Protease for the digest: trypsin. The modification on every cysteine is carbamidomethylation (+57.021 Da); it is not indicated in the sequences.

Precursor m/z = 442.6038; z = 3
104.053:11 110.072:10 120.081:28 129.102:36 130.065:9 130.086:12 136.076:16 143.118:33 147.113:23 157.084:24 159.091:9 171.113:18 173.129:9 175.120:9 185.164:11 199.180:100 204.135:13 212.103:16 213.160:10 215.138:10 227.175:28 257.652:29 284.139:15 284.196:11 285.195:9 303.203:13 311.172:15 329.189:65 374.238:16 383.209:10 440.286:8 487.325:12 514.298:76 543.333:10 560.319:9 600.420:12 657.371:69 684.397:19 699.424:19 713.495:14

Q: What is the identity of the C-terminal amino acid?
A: Lysine (K)

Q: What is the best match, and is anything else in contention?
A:
1. MKLGIVGLPNVGK - 0.99

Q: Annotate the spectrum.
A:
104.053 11 imm. M
110.072 10 unassigned
120.081 28 unassigned
129.102 36 y1-H2O
130.065 9 unassigned
130.086 12 y1-NH3
136.076 16 unassigned
143.118 33 unassigned
147.113 23 y1
157.084 24 unassigned
159.091 9 unassigned
171.113 18 unassigned
173.129 9 unassigned
175.120 9 unassigned
185.164 11 unassigned
199.180 100 unassigned
204.135 13 y2
212.103 16 unassigned
213.160 10 unassigned
215.138 10 unassigned
227.175 28 unassigned
257.652 29 y5++
284.139 15 unassigned
284.196 11 internal LGI
285.195 9 unassigned
303.203 13 y3
311.172 15 internal PNV
329.189 65 unassigned
374.238 16 unassigned
383.209 10 unassigned
440.286 8 unassigned
487.325 12 unassigned
514.298 76 y5
543.333 10 b5
560.319 9 unassigned
600.420 12 unassigned
657.371 69 unassigned
684.397 19 y7
699.424 19 b7
713.495 14 unassigned

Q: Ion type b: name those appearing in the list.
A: b5 and b7.

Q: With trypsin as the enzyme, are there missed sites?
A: The chain stayed uncut after K2, which makes 1.